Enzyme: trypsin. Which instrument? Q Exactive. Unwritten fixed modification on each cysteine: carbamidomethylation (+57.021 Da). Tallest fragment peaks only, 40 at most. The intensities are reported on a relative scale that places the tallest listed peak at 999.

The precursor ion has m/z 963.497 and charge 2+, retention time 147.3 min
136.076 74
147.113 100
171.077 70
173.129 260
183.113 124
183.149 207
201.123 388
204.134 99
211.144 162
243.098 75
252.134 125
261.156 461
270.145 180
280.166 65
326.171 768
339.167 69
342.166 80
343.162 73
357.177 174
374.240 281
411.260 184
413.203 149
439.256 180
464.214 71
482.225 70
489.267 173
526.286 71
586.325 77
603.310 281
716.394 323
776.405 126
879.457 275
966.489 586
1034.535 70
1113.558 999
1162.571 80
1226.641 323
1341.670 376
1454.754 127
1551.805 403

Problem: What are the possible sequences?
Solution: VTSSPLDIFSYLNDIGGK [secure]

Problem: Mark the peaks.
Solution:
147.113 y(1)+
204.134 y(2)+
261.156 y(3)+
374.240 y(4)+
489.267 y(5)+
603.310 y(6)+
716.394 y(7)+
879.457 y(8)+
966.489 y(9)+
1113.558 y(10)+
1226.641 y(11)+
1341.670 y(12)+
1454.754 y(13)+
1551.805 y(14)+
776.405 y(14)++
201.123 b(2)+
183.113 b(2)-H2O+
270.145 b(3)-H2O+
357.177 b(4)-H2O+
173.129 a(2)+
183.149 int. PL-CO
211.144 int. PL
326.171 int. PLD
343.162 int. LND
413.203 int. SPLD
439.256 int. PLDI
586.325 int. PLDIF
136.076 immonium Y

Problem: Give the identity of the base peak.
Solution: The signal at m/z 1113.558 corresponds to y(10)+, namely the last 10 residues (FSYLNDIGGK), charge 1+.